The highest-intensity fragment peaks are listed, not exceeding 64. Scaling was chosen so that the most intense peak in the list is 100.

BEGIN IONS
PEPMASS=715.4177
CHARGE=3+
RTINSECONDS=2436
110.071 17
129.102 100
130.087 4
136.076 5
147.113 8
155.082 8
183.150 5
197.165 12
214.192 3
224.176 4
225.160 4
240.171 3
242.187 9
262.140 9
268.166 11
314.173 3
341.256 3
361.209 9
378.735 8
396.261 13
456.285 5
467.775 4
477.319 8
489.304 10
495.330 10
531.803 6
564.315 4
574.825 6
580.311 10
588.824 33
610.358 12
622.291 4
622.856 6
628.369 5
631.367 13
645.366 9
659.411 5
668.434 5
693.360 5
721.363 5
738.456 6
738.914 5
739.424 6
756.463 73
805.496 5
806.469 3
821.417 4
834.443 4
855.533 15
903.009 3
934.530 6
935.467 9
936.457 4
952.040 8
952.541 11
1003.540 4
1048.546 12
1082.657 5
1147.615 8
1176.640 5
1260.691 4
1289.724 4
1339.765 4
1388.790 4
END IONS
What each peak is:
y1 147.113
y2 262.140
y3 361.209
y4 489.304
y6 659.411
y7 756.463
y7++ 378.735
y8 855.533
y10 1082.657
y12 1339.765
y13++ 738.914
y17++ 952.040
b2 242.187
b3 341.256
b4 456.285
b6 668.434
b7 805.496
b8 934.530
b8++ 467.775
b9++ 531.803
b10 1176.640
b10++ 588.824
b11 1289.724
b11++ 645.366
b12 1388.790
y1-H2O 129.102
y1-NH3 130.087
y7-H2O 738.456
b2-H2O 224.176
b2-NH3 225.160
b10-NH3++ 580.311
a2 214.192
internal PG 155.082
internal PGI 268.166
internal VDV 314.173
internal PGIK 396.261
internal PGIKV 495.330
internal PGIKVD 610.358
H immonium 110.071
y17++ M+1 952.541
Assignment: KIVDVLHEQNIVPGIKVDK
Confidence in the match: 0.99
Also possible: none
Molecular formula: C97H166N26O28
Theoretical neutral mass: 2143.2365 Da
Error: -2.4 ppm
Explained intensity: 77%
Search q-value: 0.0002
Order not fixed by the main ion series: K1-I2, V5-L6, G14-I15

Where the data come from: The protease here was trypsin. Fragmentation was carried out by HCD.